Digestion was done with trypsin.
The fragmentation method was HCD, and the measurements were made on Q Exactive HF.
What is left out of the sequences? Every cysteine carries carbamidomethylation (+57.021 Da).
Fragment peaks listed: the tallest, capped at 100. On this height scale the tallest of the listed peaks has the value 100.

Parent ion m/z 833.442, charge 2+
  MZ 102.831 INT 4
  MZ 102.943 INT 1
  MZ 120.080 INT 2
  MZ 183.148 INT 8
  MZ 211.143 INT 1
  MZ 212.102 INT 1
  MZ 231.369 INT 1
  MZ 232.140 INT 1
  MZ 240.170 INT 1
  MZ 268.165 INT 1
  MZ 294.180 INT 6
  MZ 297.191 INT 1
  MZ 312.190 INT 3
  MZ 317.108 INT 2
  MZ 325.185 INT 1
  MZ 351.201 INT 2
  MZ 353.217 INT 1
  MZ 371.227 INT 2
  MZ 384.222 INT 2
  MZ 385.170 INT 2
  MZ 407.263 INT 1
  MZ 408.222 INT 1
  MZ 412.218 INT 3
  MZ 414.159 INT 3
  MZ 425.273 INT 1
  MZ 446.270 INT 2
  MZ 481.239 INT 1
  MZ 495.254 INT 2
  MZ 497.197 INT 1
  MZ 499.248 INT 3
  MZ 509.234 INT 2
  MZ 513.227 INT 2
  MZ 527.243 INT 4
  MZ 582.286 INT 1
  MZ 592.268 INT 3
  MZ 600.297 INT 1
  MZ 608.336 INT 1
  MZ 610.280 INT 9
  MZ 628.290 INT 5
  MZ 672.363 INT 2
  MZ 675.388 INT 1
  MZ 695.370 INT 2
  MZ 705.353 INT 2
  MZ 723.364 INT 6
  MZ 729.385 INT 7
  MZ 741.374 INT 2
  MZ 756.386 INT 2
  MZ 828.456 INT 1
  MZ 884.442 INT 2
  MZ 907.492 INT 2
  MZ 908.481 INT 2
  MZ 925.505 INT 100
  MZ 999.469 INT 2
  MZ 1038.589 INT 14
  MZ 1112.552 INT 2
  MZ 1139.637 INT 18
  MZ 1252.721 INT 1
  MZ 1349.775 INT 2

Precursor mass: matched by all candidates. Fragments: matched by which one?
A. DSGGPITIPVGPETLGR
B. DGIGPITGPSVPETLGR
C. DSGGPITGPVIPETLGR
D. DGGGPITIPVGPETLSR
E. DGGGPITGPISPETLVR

The answer is DSGGPITIPVGPETLGR, option A. The number of matched b and y ions is 16 for A, 3 for B, 12 for C, 1 for D and 0 for E.

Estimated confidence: 99%
Marked peaks: 925.505 y9+ | 1139.637 y11+ | 1038.589 y10+ | 610.280 b7-H2O+ | 183.148 internal PI-CO | 729.385 y7+ | 723.364 b8-H2O+ | 294.180 internal PIT-H2O | 628.290 b7+ | 527.243 b6+ | 312.190 internal PIT | 499.248 a6+ | 414.159 b5+ | 741.374 b8+ | 317.108 b4+ | 672.363 y6+ | 908.481 y9-NH3+ | 351.201 internal PVGP | 509.234 b6-H2O+ | 385.170 internal GPET | 446.270 y4+ | 1349.775 y13+ | 907.492 y9-H2O+ | 212.102 internal GGP | 211.143 internal PI | 1252.721 y12+ | 828.456 y8+ | 325.185 internal GGPI | 600.297 a7+ | 268.165 internal GPI | 232.140 y2+ | 675.388 y13++ | 425.273 internal PITI